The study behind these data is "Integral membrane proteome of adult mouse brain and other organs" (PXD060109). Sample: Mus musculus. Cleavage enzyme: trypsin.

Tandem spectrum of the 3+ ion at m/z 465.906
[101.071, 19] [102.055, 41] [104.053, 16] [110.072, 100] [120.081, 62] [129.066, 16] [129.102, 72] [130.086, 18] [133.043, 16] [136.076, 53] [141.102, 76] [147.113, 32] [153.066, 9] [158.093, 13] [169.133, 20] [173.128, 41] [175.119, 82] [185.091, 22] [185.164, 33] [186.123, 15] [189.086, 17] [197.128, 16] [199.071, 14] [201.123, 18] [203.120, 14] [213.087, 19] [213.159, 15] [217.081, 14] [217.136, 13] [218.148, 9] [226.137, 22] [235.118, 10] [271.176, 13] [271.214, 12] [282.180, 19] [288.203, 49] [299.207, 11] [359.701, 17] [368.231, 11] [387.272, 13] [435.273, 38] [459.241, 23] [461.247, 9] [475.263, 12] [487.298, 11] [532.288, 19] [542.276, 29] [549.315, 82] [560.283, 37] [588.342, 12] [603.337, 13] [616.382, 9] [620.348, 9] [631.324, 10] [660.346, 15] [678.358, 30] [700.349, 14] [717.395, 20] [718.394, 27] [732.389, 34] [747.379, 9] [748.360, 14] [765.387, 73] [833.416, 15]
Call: (+57.02)-KIC(+57.02)TASENFLR (likely, 80%); K(+57.02)IC(+57.02)TASENFLR (long shot, 10%)
These differ only in where the modification sits.
Precursor neutral mass: 1394.696 Da
Identified fragments for the first candidate:
- 549.315: y4
- 175.119: y1
- 141.102: b2-H2O++
- 765.387: y6
- 120.081: imm. F
- 288.203: y2
- 102.055: imm. E
- 435.273: y3
- 560.283: b4
- 678.358: y5
- 542.276: b4-H2O
- 459.241: b3
- 282.180: b2-NH3
- 532.288: y4-NH3
- 189.086: int SE-CO
- 133.043: imm. C(cam)
- 186.123: b1
- 660.346: y5-H2O
- 748.360: y6-NH3
- 217.081: int SE
- 199.071: int SE-H2O
- 700.349: b6-H2O
- 158.093: y1-NH3
- 271.176: y2-NH3
- 271.214: a2
- 299.207: b2
- 631.324: b5
- 747.379: y6-H2O